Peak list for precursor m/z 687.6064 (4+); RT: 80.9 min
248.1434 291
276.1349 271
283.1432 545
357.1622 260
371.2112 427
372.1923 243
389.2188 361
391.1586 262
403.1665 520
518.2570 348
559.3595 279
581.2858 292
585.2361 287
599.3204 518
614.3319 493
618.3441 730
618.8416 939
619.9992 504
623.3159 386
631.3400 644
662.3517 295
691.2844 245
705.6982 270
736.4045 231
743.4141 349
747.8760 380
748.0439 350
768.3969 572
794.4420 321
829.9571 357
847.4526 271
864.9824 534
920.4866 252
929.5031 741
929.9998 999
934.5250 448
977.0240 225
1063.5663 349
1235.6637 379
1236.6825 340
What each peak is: no ion series assigned
Potential peptides: no reliable match
Observed mass: 2746.396 Da

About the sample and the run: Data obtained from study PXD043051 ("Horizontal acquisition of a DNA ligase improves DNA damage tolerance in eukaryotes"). The sample analysed here came from Adineta vaga. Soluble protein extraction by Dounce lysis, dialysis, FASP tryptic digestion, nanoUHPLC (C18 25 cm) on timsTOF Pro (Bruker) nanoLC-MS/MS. Experimental condition: material: whole animal soluble protein extract. Peptides were generated by digestion with trypsin. The instrument used was timsTOF Pro.